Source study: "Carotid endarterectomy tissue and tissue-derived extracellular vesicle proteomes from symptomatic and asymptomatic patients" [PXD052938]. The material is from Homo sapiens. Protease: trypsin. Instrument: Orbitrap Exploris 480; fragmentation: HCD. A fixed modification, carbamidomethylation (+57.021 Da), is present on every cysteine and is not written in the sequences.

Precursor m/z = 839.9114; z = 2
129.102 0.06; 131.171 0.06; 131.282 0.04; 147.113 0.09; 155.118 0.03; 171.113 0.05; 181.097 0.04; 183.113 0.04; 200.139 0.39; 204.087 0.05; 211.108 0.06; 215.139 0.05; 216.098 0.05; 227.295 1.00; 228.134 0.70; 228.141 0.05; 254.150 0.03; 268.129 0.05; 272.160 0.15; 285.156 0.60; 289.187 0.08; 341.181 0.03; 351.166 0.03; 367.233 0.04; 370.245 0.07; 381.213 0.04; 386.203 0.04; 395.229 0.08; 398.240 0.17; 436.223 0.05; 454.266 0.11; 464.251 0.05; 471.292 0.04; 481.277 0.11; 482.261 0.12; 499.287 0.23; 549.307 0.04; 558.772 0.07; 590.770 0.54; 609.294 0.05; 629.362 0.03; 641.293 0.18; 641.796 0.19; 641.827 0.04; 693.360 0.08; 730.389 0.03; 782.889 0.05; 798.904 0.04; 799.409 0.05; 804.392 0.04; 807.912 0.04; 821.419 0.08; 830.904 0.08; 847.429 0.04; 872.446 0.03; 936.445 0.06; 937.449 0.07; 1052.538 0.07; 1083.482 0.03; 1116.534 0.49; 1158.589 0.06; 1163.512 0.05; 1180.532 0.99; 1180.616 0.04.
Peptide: NLGLTPM[Oxidation]DQGSLM[Oxidation]AAK
Reliability: 99%
Modifications: oxidation on M7 and oxidation on M13; Molecular formula: C69H119N19O25S2; Theoretical neutral mass: 1677.8066 Da; Error: +1.0 ppm; Protein match: Metalloreductase STEAP4 (STEAP4, Q687X5); Position in protein: 172-187; Neutral mass: 1677.808 Da; Stretches of unproven order: G10-S11
Ion assignments:
y1 147.113
y3 289.187
y4 436.223
y5 549.307
y7 693.360
y8 821.419
y9 936.445
y10 1083.482
y11 1180.532
y11²⁺ 590.770
y12²⁺ 641.293
y15²⁺ 782.889
b2 228.134
b3 285.156
b4 398.240
b5 499.287
y1-H2O 129.102
y3-NH3 272.160
y7-CH4SO 629.362
y8-NH3 804.392
y9-CH4SO 872.446
y11-CH4SO 1116.534
y11-NH3 1163.512
y11-CH4SO²⁺ 558.772
y12-CH4SO²⁺ 609.294
b2-NH3 211.108
b3-NH3 268.129
b4-NH3 381.213
b5-H2O 481.277
b5-NH3 482.261
a2 200.139
a4 370.245
a5 471.292
prec-CH4SO²⁺ 807.912
prec-H2O²⁺ 830.904
LG internal 171.113
LT internal 215.139
QGSL internal 386.203
y12²⁺ iso1 641.796
y9 iso1 937.449